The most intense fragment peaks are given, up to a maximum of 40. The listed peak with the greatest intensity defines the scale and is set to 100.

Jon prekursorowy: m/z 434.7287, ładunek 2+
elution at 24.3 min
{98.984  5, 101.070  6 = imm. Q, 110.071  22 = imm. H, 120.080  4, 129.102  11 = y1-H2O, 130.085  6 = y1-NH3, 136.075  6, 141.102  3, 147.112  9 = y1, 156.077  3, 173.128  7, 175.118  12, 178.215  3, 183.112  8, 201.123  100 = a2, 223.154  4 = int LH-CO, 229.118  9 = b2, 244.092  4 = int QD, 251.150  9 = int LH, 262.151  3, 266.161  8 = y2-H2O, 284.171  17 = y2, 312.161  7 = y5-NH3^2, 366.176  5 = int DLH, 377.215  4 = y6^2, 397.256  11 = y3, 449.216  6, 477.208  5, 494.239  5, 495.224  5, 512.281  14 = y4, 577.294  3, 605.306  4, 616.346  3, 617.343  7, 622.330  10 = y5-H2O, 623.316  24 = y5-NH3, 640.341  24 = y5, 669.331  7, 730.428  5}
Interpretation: DLQDLHK
Posterior probability: 0.99
Other possibilities: none close
PTMs: none | Molecular formula: C37H61N11O13 | Calculated monoisotopic mass: 867.4450 Da | Precursor error: -2.5 ppm | Intensity explained: 75% | Cleavages seen: 6 of 6 | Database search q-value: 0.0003 | Source protein: Collectin-12 (COLEC12, Q5KU26) | Position in protein: 313-319 | Species: Homo sapiens | Observed mass: 867.443 Da

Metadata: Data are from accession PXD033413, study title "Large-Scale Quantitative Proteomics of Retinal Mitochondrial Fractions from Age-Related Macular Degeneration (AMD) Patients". The sample derives from Homo sapiens. The sample: material: retinal pigment epithelium, organelle-enriched fraction; clinical group: early AMD (Minnesota Grading System stage 2). Protease for the digest: trypsin. Recorded on Orbitrap Fusion Lumos.